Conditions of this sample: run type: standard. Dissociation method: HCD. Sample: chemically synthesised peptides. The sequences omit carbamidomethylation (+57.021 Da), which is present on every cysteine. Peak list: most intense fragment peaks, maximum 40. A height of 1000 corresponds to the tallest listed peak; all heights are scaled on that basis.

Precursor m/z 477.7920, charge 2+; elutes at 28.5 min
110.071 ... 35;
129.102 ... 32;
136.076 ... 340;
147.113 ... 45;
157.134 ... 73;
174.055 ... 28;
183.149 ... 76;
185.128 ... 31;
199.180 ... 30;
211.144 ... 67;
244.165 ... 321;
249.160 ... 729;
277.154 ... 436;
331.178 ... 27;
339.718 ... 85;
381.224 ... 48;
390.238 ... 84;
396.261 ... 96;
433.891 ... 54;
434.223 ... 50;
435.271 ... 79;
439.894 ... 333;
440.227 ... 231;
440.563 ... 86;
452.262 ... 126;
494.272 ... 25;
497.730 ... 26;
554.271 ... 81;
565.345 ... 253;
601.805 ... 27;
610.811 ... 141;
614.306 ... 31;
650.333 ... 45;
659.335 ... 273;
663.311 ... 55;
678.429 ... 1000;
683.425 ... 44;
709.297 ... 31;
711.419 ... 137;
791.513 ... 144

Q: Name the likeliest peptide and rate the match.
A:
1. YLLIAHPK [99%]

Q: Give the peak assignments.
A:
110.071	imm H
129.102	y1-H2O
136.076	imm Y
147.113	y1
157.134	internal IA-CO
185.128	internal IA
244.165	y2
249.160	a2
277.154	b2
339.718	y6^2
381.224	y3
390.238	b3
396.261	y7^2
435.271	internal LIAH
452.262	y4
565.345	y5
678.429	y6
683.425	a6
711.419	b6
791.513	y7

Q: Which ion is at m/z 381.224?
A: m/z 381.224, ion y3, the last 3 residues (HPK), charge 1+.